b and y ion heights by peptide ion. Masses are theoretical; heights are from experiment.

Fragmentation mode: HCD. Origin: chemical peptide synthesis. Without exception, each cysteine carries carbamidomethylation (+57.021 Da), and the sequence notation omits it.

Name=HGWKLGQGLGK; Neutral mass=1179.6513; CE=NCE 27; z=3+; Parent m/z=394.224
m/z	height	ion
147.113	28	y1
159.113	3	y3²⁺
195.088	38	b2
204.134	34	y2
251.653	1	y5²⁺
255.135	10	b4²⁺
280.164	1	y6²⁺
311.677	36	b5²⁺
317.218	7	y3
336.706	6	y7²⁺
340.187	9	b6²⁺
374.240	35	y4
381.167	33	b3
400.753	14	y8²⁺
404.217	2	b7²⁺
432.727	7	b8²⁺
489.269	8	b9²⁺
493.793	6	y9²⁺
502.298	10	y5
509.262	29	b4
517.780	11	b10²⁺
522.303	39	y10²⁺
559.320	100	y6
622.346	1	b5
672.404	40	y7
679.367	7	b6
800.499	15	y8

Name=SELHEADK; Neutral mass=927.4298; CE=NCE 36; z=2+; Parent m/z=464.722
m/z	height	ion
147.113	57	y1
217.082	100	b2
262.140	32	y2
300.143	47	y5²⁺
333.177	39	y3
356.685	14	y6²⁺
421.206	3	y7²⁺
462.219	60	y4
467.225	22	b4
596.267	18	b5
599.278	77	y5
667.305	4	b6
712.362	41	y6
782.332	10	b7

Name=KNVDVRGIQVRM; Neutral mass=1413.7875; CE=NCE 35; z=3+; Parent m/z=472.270
m/z	height	ion
150.058	2	y1
243.145	1	b2
267.147	1	y4²⁺
306.159	1	y2
342.214	1	b3
356.709	1	b6²⁺
430.250	2	y7²⁺
441.761	1	b8²⁺
457.241	8	b4
479.784	100	y8²⁺
505.791	1	b9²⁺
533.286	3	y4
537.298	10	y9²⁺
555.325	1	b10²⁺
556.309	1	b5
586.832	15	y10²⁺
643.854	61	y11²⁺
646.370	1	y5
703.392	5	y6
769.432	1	b7

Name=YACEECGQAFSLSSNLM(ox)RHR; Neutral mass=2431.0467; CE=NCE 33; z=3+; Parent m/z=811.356
m/z	height	ion
175.119	66	y1
235.108	51	b2
312.178	13	y2
395.138	54	b3
508.756	7	y8²⁺
565.298	8	y9²⁺
608.814	24	y10²⁺
682.349	25	y11²⁺
717.867	48	y12²⁺
781.896	26	y13²⁺
810.407	80	y14²⁺
890.422	91	y15²⁺
954.944	100	y16²⁺
1019.465	67	y17²⁺
1099.480	46	y18²⁺
1134.999	13	y19²⁺

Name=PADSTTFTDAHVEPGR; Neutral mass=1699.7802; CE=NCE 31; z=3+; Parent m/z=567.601
m/z	height	ion
169.097	68	b2
175.119	31	y1
284.124	39	b3
329.193	62	y3
347.685	27	y6²⁺
371.156	20	b4
383.204	46	y7²⁺
440.717	11	y8²⁺
458.236	58	y4
491.241	12	y9²⁺
557.304	70	y5
564.775	32	y10²⁺
572.749	24	b11²⁺
573.251	13	b6
615.299	40	y11²⁺
665.823	41	y12²⁺
694.363	36	y6
709.339	35	y13²⁺
765.400	19	y7
766.852	100	y14²⁺
802.371	82	y15²⁺
880.427	29	y8
981.475	33	y9
1128.543	17	y10

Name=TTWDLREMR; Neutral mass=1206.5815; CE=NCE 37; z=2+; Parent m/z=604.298
m/z	height	ion
175.119	27	y1
203.103	10	b2
306.159	48	y2
352.697	100	y5²⁺
410.211	4	y6²⁺
435.202	9	y3
503.250	7	y7²⁺
504.209	3	b4
553.774	4	y8²⁺
704.387	5	y5
773.394	9	b6
819.414	3	y6
902.437	10	b7
1005.493	8	y7
1033.477	3	b8